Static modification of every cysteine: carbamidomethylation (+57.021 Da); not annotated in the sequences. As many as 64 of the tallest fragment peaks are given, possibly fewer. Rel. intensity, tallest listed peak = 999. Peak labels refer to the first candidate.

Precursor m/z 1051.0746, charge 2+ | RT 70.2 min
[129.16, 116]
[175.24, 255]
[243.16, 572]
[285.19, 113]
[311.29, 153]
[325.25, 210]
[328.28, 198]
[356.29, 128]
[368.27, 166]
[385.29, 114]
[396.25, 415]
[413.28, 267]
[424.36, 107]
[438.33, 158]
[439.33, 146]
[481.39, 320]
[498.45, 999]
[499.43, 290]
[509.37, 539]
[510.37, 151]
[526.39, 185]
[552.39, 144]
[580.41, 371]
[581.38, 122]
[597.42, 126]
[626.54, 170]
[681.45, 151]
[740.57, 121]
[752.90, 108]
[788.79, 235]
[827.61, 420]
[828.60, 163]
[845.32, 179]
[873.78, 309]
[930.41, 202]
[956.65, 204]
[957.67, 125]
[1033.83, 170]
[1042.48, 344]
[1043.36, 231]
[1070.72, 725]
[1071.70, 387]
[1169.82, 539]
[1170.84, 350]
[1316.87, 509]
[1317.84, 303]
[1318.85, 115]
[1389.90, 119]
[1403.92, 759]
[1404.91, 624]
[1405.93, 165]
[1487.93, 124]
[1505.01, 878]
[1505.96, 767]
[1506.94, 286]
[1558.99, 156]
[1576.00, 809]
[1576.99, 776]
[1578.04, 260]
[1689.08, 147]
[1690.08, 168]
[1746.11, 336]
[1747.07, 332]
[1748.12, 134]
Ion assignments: 129.16 is b2 | 175.24 is y1 | 243.16 is b3 | 328.28 is a4 | 356.29 is b4 | 385.29 is a5 | 396.25 is b5-17 | 413.28 is b5 | 498.45 is y4 | 499.43 is y4 isotope | 509.37 is b6-17 | 510.37 is b6-17 isotope | 526.39 is b6 | 580.41 is b7-17 | 581.38 is b7-17 isotope | 597.42 is b7 | 626.54 is y5 | 681.45 is b8-17 | 740.57 is y6 | 788.79 is y14^2+ | 827.61 is y7 | 828.60 is y7 isotope | 845.32 is y15^2+ | 873.78 is y16^2+ | 930.41 is y17^2+ | 956.65 is y8 | 957.67 is y8 isotope | 1042.48 is prec-18^2+ | 1070.72 is y9 | 1071.70 is y9 isotope | 1169.82 is y10 | 1170.84 is y10 isotope | 1316.87 is y11 | 1317.84 is y11 isotope | 1403.92 is y12 | 1404.91 is y12 isotope | 1487.93 is y13-17 | 1505.01 is y13 | 1505.96 is y13 isotope | 1558.99 is y14-17 | 1576.00 is y14 | 1576.99 is y14 isotope | 1689.08 is y15 | 1690.08 is y15 isotope | 1746.11 is y16 | 1747.07 is y16 isotope
Matches: {"AGNLGLATSFVNESNKPILR": "almost certain, 99%"}
Modified residues: none
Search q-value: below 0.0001
Protein: RNA helicase (DDX3X, A0A125YSI7)
Protein positions: 605-624
Protein's organism: Toxoplasma gondii
Observed mass: 2100.135 Da
Residues whose order the peaks leave open: A1-G2, P17-L19

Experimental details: Sampled organism(s): Toxoplasma gondii. Protease used: trypsin. The instrument used was Orbitrap Eclipse. Low-resolution MS/MS; allow 0.5 m/z on fragment masses.